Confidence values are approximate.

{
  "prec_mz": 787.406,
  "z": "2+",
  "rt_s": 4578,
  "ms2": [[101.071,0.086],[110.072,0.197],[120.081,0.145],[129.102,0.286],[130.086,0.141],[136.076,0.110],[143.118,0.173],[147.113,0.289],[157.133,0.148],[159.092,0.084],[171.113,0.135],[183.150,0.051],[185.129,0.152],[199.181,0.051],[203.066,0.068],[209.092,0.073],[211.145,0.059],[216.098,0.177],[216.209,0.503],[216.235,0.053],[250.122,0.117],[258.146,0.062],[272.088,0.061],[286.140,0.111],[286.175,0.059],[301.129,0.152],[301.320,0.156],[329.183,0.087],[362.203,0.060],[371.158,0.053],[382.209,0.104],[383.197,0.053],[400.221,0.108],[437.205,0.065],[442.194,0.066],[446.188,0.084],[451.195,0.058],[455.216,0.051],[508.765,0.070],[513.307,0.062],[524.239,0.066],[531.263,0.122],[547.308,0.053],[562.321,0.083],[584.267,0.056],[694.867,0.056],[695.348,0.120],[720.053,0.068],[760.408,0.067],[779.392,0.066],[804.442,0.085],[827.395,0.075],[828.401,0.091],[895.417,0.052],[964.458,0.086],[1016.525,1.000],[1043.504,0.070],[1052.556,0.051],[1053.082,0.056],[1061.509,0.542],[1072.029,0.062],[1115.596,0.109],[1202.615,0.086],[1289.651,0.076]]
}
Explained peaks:
mz,ion
147.113,y1 +K
250.122,y2 +C
827.395,y7
964.458,y8 +H
1061.509,y9 +P
531.263,y9^2
695.348,y12^2 +TNL
185.129,b2 +AL
286.175,b3 +T
400.221,b4 +N
513.307,b5 +L
129.102,y1-H2O
130.086,y1-NH3
1043.504,y9-H2O
382.209,b4-H2O
383.197,b4-NH3
157.133,a2
329.183,int(LTN)
451.195,int(PHTD)
110.072,imm. H
120.081,imm. F
Ranked matches:
1) ALTNLPHTDFTLCK (0.99)
Modifications: none | Molecular formula: C70H112N18O21S | Calculated mass: 1572.7970 Da | Bond coverage: 8 of 13 | Protein match: Eukaryotic translation initiation factor 3 subunit K (Eif3k, Q9DBZ5) | Order taken from the database: A1-L2, T8-L12

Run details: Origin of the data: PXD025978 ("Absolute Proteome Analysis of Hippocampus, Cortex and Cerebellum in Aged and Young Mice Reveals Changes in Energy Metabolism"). The sample was obtained from Mus musculus. Proteins were digested with trypsin. Measured on Q Exactive HF (HCD).